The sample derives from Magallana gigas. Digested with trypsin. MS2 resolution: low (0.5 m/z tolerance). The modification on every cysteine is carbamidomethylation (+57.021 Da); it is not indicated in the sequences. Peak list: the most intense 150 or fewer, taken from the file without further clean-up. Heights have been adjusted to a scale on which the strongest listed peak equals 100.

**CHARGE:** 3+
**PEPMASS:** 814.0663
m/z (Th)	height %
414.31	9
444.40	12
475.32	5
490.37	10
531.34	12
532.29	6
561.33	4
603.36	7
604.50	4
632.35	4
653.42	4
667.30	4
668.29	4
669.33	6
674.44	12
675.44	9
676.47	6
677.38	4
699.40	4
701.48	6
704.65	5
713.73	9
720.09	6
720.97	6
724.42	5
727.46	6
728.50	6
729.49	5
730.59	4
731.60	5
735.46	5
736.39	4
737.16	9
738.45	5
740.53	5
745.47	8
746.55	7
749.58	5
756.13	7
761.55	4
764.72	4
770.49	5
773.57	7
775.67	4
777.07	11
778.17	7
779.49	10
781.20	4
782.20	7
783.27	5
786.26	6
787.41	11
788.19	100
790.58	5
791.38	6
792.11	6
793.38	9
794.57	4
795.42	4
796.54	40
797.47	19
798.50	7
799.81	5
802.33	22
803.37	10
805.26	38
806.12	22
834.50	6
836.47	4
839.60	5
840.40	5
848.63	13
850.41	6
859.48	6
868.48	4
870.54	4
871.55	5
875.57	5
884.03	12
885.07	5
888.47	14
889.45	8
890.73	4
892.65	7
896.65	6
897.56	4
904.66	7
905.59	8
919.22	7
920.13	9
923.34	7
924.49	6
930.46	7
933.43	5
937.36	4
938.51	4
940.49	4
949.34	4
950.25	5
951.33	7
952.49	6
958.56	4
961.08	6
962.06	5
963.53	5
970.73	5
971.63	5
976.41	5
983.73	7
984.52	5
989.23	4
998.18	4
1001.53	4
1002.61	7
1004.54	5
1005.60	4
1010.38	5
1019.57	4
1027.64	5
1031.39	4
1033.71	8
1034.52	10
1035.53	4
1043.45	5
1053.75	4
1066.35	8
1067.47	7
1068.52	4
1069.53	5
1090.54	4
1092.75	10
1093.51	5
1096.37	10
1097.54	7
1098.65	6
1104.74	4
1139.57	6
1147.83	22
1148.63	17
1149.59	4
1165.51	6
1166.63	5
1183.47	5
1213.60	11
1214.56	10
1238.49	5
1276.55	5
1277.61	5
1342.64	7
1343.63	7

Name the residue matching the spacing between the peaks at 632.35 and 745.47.
The gap is 113.12, which matches leucine or isoleucine (L/I), residue mass 113.08.

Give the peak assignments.
ion	m/z
y4	475.32
y5	603.36
b6	632.35
y6	674.44
b7	745.47
y7	773.57
b14++	777.07
y15++	848.63
b8	859.48
b16++	884.03
y8	888.47
y8 isotope	889.45
b9	930.46
y9	1001.53
b10	1090.54
b21++	1147.83

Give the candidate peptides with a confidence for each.
ITTNAMINACGEYLDVAQTQVK (0.99)